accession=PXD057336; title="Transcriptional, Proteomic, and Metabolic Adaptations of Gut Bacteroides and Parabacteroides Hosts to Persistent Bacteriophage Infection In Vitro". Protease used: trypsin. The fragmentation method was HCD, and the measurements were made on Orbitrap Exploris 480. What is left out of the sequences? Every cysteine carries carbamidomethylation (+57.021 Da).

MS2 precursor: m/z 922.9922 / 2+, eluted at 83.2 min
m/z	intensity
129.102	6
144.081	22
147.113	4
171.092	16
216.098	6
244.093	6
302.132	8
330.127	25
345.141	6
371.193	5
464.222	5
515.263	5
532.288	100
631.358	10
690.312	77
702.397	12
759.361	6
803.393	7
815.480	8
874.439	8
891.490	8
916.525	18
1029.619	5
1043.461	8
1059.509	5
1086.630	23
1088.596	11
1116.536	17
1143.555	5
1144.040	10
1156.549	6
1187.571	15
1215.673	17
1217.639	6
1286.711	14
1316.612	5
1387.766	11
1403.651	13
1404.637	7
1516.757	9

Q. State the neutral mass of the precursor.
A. First m/z − 1.00728, then × 2: 1843.970 Da.

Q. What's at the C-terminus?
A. R, that is, arginine.

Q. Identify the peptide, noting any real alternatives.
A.
1. ITNETAEGLTLAVPPYR (0.99)

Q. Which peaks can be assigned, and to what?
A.
216.098: internal TN
244.093: internal NE
345.141: internal TNE
371.193: internal AEGL
515.263: y(4)-17
532.288: y(4)
631.358: y(5)
702.397: y(6)
759.361: b(7)
815.480: y(7)
916.525: y(8)
1029.619: y(9)
1086.630: y(10)
1215.673: y(11)
1286.711: y(12)
1387.766: y(13)

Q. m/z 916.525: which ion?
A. m/z 916.525 = y(8); the last 8 residues (TLAVPPYR), charge 1+.

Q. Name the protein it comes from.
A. Phenylalanine--tRNA ligase beta subunit (pheT, A0A6N2S8Z9, Bacteroides intestinalis), residues 449 to 465 (shared; other genes: 1).

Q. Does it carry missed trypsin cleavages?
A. None present.

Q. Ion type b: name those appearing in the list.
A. b7.